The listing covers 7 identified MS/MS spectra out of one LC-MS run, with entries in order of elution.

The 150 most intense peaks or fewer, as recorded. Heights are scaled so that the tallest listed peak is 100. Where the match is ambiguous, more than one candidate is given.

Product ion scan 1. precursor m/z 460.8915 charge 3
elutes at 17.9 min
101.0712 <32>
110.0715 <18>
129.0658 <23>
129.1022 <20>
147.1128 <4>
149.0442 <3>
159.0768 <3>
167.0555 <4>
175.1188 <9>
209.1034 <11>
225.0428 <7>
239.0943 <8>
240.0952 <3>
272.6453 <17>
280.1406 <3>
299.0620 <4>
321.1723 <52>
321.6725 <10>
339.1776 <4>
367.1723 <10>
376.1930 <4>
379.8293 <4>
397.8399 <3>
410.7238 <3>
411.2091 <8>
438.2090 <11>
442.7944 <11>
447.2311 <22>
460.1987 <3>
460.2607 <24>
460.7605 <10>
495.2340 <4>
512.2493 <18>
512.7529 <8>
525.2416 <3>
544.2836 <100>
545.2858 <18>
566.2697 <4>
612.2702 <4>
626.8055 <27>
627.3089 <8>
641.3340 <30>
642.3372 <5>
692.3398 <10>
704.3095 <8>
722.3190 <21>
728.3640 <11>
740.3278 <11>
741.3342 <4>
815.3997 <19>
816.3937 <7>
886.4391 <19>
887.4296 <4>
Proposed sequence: GASAAHASSPPANSR - 99%
Precursor mass error: -1.1 ppm; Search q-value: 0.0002
Peak labels: 175.12 [y1], 376.19 [y3], 447.23 [y4], 544.28 [y5], 272.65 [y5(2+)], 641.33 [y6], 321.17 [y6(2+)], 728.36 [y7], 815.40 [y8], 886.44 [y9], 512.25 [y10(2+)], 626.81 [y13(2+)], 129.07 [b2], 495.23 [b6], 566.27 [b7], 740.33 [b9], 722.32 [b9-H2O], 101.07 [a2], 159.08 [AS internal], 209.10 [AH internal], 280.14 [AAH internal], 367.17 [SAAH internal], 110.07 [immonium H], 321.67 [y6(2+) M+1], 512.75 [y10(2+) M+1], 545.29 [y5 M+1], 627.31 [y13(2+) M+1], 642.34 [y6 M+1], 741.33 [b9 M+1]

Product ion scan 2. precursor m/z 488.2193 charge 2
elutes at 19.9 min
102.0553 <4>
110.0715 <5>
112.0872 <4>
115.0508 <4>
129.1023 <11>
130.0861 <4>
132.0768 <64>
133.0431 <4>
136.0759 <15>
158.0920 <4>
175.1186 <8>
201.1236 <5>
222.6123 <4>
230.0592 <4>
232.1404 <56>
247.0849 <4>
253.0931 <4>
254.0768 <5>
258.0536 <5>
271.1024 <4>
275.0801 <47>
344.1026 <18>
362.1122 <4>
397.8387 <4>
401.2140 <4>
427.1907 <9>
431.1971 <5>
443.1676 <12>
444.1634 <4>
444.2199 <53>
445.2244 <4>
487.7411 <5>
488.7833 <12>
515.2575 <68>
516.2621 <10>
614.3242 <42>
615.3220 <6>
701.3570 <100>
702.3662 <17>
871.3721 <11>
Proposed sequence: NC(cam)SVAPDGR - 99%
Precursor mass error: +0.1 ppm; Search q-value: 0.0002; Protein match: glutamine--tRNA ligase (BN1205_007070, B6KTZ0)
Peak labels: 175.12 [y1], 232.14 [y2], 444.22 [y4], 222.61 [y4(2+)], 515.26 [y5], 614.32 [y6], 701.36 [y7], 431.20 [y8(2+)], 275.08 [b2], 362.11 [b3], 158.09 [y1-NH3], 427.19 [y4-NH3], 258.05 [b2-NH3], 344.10 [b3-H2O], 443.17 [b4-H2O], 247.08 [a2], 112.09 [immonium R-NH3], 133.04 [immonium C(cam)], 445.22 [y4 M+1], 516.26 [y5 M+1], 615.32 [y6 M+1], 702.37 [y7 M+1]

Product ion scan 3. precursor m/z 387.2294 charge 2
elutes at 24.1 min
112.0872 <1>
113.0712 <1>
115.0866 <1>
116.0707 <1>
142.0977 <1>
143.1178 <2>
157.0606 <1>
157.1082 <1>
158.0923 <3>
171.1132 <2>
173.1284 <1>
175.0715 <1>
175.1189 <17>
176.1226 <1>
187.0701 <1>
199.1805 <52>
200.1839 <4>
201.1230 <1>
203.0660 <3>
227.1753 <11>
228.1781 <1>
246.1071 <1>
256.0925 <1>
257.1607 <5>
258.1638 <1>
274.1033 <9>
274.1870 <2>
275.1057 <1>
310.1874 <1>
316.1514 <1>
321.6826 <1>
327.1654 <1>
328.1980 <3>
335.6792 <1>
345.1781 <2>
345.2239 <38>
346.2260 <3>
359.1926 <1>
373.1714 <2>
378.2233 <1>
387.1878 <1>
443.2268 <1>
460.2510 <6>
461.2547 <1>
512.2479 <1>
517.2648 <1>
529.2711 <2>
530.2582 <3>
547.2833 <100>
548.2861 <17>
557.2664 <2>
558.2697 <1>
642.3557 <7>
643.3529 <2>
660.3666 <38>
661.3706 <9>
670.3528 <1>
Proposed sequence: ILSDAVR - 99%
Precursor mass error: -0.1 ppm; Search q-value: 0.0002; Protein match: pyruvate carboxylase (BN1205_032410, V4YQK1)
Peak labels: 175.12 [y1], 274.19 [y2], 345.22 [y3], 460.25 [y4], 547.28 [y5], 660.37 [y6], 227.18 [b2], 157.11 [y1-H2O], 158.09 [y1-NH3], 257.16 [y2-NH3], 328.20 [y3-NH3], 443.23 [y4-NH3], 529.27 [y5-H2O], 530.26 [y5-NH3], 642.36 [y6-H2O], 321.68 [y6-H2O(2+)], 199.18 [a2], 378.22 [precursor-H2O(2+)], 143.12 [AV-CO internal], 171.11 [AV internal], 173.13 [LS-CO internal], 175.07 [SD-CO internal], 187.07 [DA internal], 201.12 [LS internal], 203.07 [SD internal], 256.09 [SDA-H2O internal], 274.10 [SDA internal], 316.15 [LSD internal], 373.17 [SDAV internal], 387.19 [LSDA internal], 112.09 [immonium R-NH3], 176.12 [y1 M+1], 200.18 [a2 M+1], 228.18 [b2 M+1], 258.16 [y2-NH3 M+1], 275.11 [SDA internal M+1], 346.23 [y3 M+1], 461.25 [y4 M+1], 548.29 [y5 M+1], 643.35 [y6-H2O M+1], 661.37 [y6 M+1]

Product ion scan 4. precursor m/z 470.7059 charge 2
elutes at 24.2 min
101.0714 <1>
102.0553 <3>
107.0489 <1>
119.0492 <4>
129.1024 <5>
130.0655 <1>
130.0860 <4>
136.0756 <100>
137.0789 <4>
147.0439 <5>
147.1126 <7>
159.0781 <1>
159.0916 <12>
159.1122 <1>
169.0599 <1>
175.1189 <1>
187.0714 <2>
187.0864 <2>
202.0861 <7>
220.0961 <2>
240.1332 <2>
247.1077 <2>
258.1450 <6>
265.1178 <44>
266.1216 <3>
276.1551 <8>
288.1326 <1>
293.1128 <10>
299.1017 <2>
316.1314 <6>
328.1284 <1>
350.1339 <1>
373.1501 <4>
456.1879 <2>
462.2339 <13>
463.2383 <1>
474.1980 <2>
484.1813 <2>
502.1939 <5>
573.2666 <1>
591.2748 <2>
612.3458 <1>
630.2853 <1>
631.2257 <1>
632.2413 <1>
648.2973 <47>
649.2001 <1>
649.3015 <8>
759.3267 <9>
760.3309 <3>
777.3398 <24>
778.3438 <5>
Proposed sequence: YEGEWEK - 99%
Precursor mass error: -0.2 ppm; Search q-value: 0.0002; Protein match: MORN repeat protein, putative (BN1205_006190, B6KGM6)
Peak labels: 147.11 [y1], 276.16 [y2], 462.23 [y3], 591.27 [y4], 648.30 [y5], 777.34 [y6], 293.11 [b2], 350.13 [b3], 129.10 [y1-H2O], 130.09 [y1-NH3], 258.15 [y2-H2O], 573.27 [y4-H2O], 630.29 [y5-H2O], 759.33 [y6-H2O], 265.12 [a2], 169.06 [EG-H2O internal], 187.07 [EG internal], 288.13 [EW-CO internal], 316.13 [EW internal], 373.15 [GEW internal], 502.19 [EGEW internal], 102.06 [immonium E], 136.08 [immonium Y], 159.09 [immonium W], 137.08 [immonium Y M+1], 266.12 [a2 M+1], 463.24 [y3 M+1], 649.30 [y5 M+1], 760.33 [y6-H2O M+1], 778.34 [y6 M+1]

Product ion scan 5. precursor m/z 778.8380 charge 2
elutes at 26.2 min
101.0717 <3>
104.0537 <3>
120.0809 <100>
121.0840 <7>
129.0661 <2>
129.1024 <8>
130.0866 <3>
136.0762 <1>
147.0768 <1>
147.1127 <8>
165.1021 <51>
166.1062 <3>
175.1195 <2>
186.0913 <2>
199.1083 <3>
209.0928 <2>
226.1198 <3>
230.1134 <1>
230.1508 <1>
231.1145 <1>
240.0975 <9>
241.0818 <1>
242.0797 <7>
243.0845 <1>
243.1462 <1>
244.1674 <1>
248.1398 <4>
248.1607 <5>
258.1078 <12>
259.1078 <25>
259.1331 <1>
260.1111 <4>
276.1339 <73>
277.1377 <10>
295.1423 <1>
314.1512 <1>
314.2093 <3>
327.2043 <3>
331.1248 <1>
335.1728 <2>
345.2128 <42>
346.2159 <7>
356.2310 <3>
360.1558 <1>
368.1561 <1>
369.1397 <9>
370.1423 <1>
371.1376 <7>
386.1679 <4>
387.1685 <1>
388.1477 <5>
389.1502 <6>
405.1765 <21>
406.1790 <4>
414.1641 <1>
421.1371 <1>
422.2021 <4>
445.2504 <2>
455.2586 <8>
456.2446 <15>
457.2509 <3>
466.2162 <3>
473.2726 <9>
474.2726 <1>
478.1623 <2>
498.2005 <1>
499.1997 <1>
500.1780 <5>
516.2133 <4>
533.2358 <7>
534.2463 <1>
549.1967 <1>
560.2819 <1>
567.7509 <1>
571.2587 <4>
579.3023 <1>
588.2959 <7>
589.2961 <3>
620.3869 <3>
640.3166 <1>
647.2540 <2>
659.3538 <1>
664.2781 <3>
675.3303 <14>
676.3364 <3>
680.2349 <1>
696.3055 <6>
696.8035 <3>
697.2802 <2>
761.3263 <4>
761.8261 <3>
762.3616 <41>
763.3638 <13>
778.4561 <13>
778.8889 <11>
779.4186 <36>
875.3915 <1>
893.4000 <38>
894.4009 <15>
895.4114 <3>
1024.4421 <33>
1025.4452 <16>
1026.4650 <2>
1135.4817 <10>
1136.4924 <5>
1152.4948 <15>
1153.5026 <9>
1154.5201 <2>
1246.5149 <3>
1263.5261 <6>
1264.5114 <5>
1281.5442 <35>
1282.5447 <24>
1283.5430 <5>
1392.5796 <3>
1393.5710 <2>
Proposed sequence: FQEQMMSSDQPTK - 99%
Precursor mass error: -2.1 ppm; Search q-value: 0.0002
Peak labels: 147.11 [y1], 248.16 [y2], 345.21 [y3], 473.27 [y4], 588.30 [y5], 675.33 [y6], 762.36 [y7], 893.40 [y8], 1024.44 [y9], 1152.49 [y10], 1281.54 [y11], 276.13 [b2], 405.18 [b3], 533.24 [b4], 664.28 [b5], 129.10 [y1-H2O], 130.09 [y1-NH3], 230.15 [y2-H2O], 327.20 [y3-H2O], 455.26 [y4-H2O], 456.24 [y4-NH3], 875.39 [y8-H2O], 1135.48 [y10-NH3], 567.75 [y10-H2O(2+)], 1263.53 [y11-H2O], 1264.51 [y11-NH3], 696.31 [y12-H2O(2+)], 259.11 [b2-NH3], 388.15 [b3-NH3], 516.21 [b4-NH3], 647.25 [b5-NH3], 248.14 [a2], 199.11 [PT internal], 226.12 [QP internal], 230.11 [QE-CO internal], 240.10 [QE-H2O internal], 258.11 [QE internal], 331.12 [SDQ internal], 368.16 [QEQ-H2O internal], 371.14 [EQM-H2O internal], 386.17 [QEQ internal], 389.15 [EQM internal], 421.14 [MSSD internal], 101.07 [immonium Q], 104.05 [immonium M], 120.08 [immonium F], 121.08 [immonium F M+1], 260.11 [b2-NH3 M+1], 277.14 [b2 M+1], 346.22 [y3 M+1], 387.17 [QEQ internal M+1], 406.18 [b3 M+1], 457.25 [y4-NH3 M+1], 474.27 [y4 M+1], 589.30 [y5 M+1], 676.34 [y6 M+1], 696.80 [y12-H2O(2+) M+1], 763.36 [y7 M+1], 894.40 [y8 M+1], 895.41 [y8 M+2], 1025.45 [y9 M+1], 1136.49 [y10-NH3 M+1], 1153.50 [y10 M+1], 1282.54 [y11 M+1], 1283.54 [y11 M+2]

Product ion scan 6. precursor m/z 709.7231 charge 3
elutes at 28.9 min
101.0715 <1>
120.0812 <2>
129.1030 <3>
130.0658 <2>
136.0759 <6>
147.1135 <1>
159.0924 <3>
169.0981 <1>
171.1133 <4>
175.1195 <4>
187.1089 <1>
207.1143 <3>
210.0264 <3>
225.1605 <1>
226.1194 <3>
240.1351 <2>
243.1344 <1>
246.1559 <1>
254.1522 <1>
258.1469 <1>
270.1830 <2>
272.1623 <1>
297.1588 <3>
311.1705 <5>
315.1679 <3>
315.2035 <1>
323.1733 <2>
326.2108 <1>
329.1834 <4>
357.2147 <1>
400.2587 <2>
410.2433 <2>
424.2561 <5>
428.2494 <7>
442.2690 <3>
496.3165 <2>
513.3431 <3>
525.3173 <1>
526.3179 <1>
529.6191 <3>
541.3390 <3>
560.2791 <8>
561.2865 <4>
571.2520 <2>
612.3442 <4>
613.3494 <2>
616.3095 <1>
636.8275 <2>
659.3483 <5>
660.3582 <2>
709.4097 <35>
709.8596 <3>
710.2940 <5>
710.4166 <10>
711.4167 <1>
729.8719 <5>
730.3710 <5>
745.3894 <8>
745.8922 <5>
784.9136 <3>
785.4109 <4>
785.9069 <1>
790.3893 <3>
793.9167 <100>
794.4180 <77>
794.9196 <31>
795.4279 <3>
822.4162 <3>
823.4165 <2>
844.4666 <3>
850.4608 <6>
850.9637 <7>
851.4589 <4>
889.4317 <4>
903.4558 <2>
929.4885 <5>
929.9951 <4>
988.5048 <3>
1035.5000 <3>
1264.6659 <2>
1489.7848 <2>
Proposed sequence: LGVSALPPQYGTVSTGGARPAK - 90%
Precursor mass error: -0.4 ppm; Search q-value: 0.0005; Protein match: Apicoplast triosephosphate translocator APT1 (BN1205_073420, A0A0F7V2H9)
Peak labels: 147.11 [y1], 315.20 [y3], 844.47 [y9], 1264.67 [y13], 1489.78 [y15], 745.39 [y15(2+)], 793.92 [y16(2+)], 850.46 [y17(2+)], 929.49 [y19(2+)], 171.11 [b2], 270.18 [b3], 357.21 [b4], 428.25 [b5], 541.34 [b6], 129.10 [y1-H2O], 525.32 [y5-NH3], 784.91 [y16-H2O(2+)], 785.41 [y16-NH3(2+)], 410.24 [b5-H2O], 400.26 [a5], 513.34 [a6], 169.10 [PA internal], 187.11 [VS internal], 226.12 [PQ internal], 240.14 [VSA-H2O internal], 254.15 [SAL-H2O internal], 258.15 [VSA internal], 272.16 [SAL internal], 315.17 [GVSA internal], 323.17 [PPQ internal], 101.07 [immonium Q], 136.08 [immonium Y], 745.89 [y15(2+) M+1], 785.91 [y16-NH3(2+) M+1], 794.42 [y16(2+) M+1], 794.92 [y16(2+) M+2], 795.43 [y16(2+) M+3], 850.96 [y17(2+) M+1], 851.46 [y17(2+) M+2], 930.00 [y19(2+) M+1]

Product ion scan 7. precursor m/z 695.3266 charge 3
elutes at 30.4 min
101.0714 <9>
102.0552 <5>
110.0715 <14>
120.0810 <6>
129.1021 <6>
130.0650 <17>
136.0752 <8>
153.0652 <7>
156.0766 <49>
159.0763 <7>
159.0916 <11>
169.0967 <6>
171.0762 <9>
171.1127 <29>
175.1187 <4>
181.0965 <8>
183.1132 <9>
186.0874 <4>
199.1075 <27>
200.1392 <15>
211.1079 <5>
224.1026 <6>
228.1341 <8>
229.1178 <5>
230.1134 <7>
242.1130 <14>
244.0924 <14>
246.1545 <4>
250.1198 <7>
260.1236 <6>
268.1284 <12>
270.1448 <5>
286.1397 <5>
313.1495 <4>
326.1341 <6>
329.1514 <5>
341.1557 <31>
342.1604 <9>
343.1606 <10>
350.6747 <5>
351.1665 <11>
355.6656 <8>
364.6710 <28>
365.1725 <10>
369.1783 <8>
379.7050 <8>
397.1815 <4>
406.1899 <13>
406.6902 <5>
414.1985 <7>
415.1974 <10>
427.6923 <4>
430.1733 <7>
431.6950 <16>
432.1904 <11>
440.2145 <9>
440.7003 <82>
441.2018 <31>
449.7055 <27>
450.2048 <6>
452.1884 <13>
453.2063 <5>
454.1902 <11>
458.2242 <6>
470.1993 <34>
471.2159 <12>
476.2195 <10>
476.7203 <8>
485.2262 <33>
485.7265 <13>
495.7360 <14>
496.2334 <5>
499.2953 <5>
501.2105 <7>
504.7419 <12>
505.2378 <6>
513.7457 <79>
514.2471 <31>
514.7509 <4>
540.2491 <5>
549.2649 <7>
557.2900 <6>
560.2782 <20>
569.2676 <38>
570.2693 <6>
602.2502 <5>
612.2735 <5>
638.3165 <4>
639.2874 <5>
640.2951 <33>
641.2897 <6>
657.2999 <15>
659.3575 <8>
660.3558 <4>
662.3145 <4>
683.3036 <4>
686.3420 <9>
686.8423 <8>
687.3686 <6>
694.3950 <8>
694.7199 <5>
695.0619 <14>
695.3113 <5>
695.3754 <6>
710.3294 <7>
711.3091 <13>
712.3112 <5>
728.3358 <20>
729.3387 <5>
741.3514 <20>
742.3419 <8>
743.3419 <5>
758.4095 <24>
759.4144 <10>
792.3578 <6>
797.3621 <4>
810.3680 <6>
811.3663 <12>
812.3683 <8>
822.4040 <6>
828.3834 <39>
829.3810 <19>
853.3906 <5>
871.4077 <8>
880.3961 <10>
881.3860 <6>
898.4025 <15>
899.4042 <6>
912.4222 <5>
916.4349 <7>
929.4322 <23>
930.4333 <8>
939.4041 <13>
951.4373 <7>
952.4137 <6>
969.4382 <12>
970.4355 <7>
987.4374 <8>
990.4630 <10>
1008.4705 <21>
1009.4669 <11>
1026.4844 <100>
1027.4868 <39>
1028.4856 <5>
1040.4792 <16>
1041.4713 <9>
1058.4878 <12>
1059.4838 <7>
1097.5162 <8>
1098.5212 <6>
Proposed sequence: QVDQWATSAAPTSTAVEGQH - 99%
Precursor mass error: -1.3 ppm; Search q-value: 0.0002; Protein match: Uncharacterized protein (BN1205_019395, A0A0F7V1V1)
Peak labels: 156.08 [y1], 341.16 [y3], 470.20 [y4], 569.27 [y5], 741.35 [y7], 828.38 [y8], 929.43 [y9], 1026.48 [y10], 513.75 [y10(2+)], 1097.52 [y11], 549.26 [y11(2+)], 871.41 [y17(2+)], 228.13 [b2], 343.16 [b3], 471.22 [b4], 657.30 [b5], 728.34 [b6], 1058.49 [b10], 452.19 [y4-H2O], 810.37 [y8-H2O], 1008.47 [y10-H2O], 504.74 [y10-H2O(2+)], 211.11 [b2-NH3], 326.13 [b3-NH3], 453.21 [b4-H2O], 454.19 [b4-NH3], 639.29 [b5-H2O], 710.33 [b6-H2O], 711.31 [b6-NH3], 811.37 [b7-H2O], 898.40 [b8-H2O], 969.44 [b9-H2O], 1040.48 [b10-H2O], 101.07 [a1], 200.14 [a2], 159.08 [SA internal], 169.10 [AP internal], 171.11 [AV internal], 181.10 [PT-H2O internal], 186.09 [GQ internal], 199.11 [PT internal], 229.12 [VE internal], 230.11 [SAA internal], 242.11 [ATS-H2O internal], 244.09 [DQ internal], 260.12 [ATS internal], 268.13 [PTS-H2O internal], 270.14 [APT internal], 286.14 [PTS internal], 414.20 [VEGQ internal], 430.17 [DQW internal], 458.22 [PTSTA internal], 501.21 [DQWA internal], 557.29 [PTSTAV internal], 102.06 [immonium E], 110.07 [immonium H], 159.09 [immonium W], 342.16 [y3 M+1], 514.25 [y10(2+) M+1], 514.75 [y10(2+) M+2], 570.27 [y5 M+1], 712.31 [b6-NH3 M+1], 729.34 [b6 M+1], 812.37 [b7-H2O M+1], 829.38 [y8 M+1], 899.40 [b8-H2O M+1], 930.43 [y9 M+1], 970.44 [b9-H2O M+1], 1009.47 [y10-H2O M+1], 1027.49 [y10 M+1], 1028.49 [y10 M+2], 1059.48 [b10 M+1], 1098.52 [y11 M+1]

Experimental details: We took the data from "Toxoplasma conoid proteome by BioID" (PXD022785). The sample was obtained from Toxoplasma gondii RH. Experimental condition: strain: RH Δku80 TATi; material: tachyzoites; treatment: biotin; dose: 150 µM; time: 24 h; medium: ED1 medium in human foreskin fibroblasts; extract: streptavidin pulldown. The protein sample was treated with trypsin for digestion. Data were collected on Q Exactive.